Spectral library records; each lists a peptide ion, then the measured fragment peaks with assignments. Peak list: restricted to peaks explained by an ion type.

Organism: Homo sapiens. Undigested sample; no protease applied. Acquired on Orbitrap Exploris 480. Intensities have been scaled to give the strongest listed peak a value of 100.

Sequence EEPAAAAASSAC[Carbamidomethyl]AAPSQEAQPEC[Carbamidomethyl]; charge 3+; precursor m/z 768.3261
101.071  5 <imm. Q> / 133.043  9 <imm. C(cam)> / 179.048  26 <y1> / 240.133  5 <internal PAA>
241.082  5 <b2-H2O> / 259.093  10 <b2> / 290.080  8 <y2-H2O> / 308.091  6 <y2>
384.187  5 <internal APSQ> / 387.131  7 <y3-H2O> / 405.144  100 <y3> / 409.173  5 <b4-H2O>
442.193  12 <internal PSQE> / 480.211  6 <b5-H2O> / 498.224  5 <b5> / 513.232  17 <internal PSQEA>
551.248  6 <b6-H2O> / 569.260  10 <b6> / 640.295  11 <b7> / 641.290  47 <internal PSQEAQ>
798.364  5 <b9> / 867.387  8 <b10-H2O> / 938.415  6 <b11-H2O> / 1045.427  30 <y9>
1116.460  7 <b12> / 1187.504  6 <b13> / 1258.536  12 <b14>
Confidence: confident

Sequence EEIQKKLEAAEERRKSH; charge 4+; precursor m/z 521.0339
101.071  1 <imm. Q> / 102.055  3 <a1> / 110.071  5 <imm. H> / 156.077  1 <y1>
231.098  3 <a2> / 241.082  2 <b2-H2O> / 242.150  1 <internal IQ> / 259.093  3 <b2>
342.206  1 <y5++> / 406.728  7 <y6++> / 426.253  2 <b7-H2O++> / 442.567  2 <y11+++>
456.512  2 <y15++++> / 456.761  2 <y15++++ isotope> / 485.268  2 <y12+++> / 488.775  1 <y16++++>
516.530  100 <parent-H2O++++> / 516.781  100 <parent-NH3++++> / 527.965  4 <y13+++> / 542.288  7 <y9++>
570.649  4 <y14+++> / 606.808  9 <y10++> / 608.347  12 <y15+++> / 626.335  2 <b11-H2O++>
642.684  4 <b16+++> / 651.361  4 <y16+++> / 663.351  6 <y11++> / 727.395  3 <y12++>
738.414  1 <b6-H2O> / 791.443  3 <y13++>
Confidence: confident